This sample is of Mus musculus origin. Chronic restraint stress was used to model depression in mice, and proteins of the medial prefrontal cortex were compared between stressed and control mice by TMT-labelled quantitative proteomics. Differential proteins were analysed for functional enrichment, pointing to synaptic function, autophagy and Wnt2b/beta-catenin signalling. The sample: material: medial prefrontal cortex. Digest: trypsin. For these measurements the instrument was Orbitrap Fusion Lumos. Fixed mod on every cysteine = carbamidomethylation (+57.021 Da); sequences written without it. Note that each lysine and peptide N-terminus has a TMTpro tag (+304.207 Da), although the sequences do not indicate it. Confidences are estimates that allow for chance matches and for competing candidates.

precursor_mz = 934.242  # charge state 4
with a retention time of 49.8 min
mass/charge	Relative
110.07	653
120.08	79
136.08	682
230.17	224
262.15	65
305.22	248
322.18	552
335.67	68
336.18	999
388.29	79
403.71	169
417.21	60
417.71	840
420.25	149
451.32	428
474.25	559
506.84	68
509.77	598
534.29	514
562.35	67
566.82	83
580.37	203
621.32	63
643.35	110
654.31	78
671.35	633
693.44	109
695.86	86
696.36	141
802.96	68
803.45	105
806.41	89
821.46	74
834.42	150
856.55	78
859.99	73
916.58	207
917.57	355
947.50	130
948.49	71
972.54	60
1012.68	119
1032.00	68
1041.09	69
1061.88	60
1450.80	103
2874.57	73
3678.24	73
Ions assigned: y_1 +K (451.32) | y_2 +E (580.37) | y_3 +K (1012.68) | y_3²⁺ (506.84) | y_7²⁺ (802.96) | y_19²⁺ (1450.80) | b_1 +D (420.25) | b_2 +N (534.29) | b_3 +H (671.35) | b_3²⁺ (336.18) | b_4 +Y (834.42) | b_4²⁺ (417.71) | b_5 +L (947.50) | b_5²⁺ (474.25) | b_6²⁺ +A (509.77) | b_10²⁺ (695.86) | y_2-H2O (562.35) | b_3-NH3 (654.31) | a_3 (643.35) | a_4 (806.41) | imm H (110.07) | imm F (120.08) | imm Y (136.08) | whole tag (305.22) | b_10²⁺ isotope (696.36)
Proposed peptide: DNHYLALGSDYTFSQIYQWDKEK [very high, 99%]
Calculated monoisotopic mass: 3732.9246 Da
Matched intensity: 73%
Cleavages seen: 11 of 22
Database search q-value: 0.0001
Protein match: Leucine-rich repeat LGI family member 2 (Lgi2, Q8K4Z0)
Location: 479-501
Neutral mass: 3732.939 Da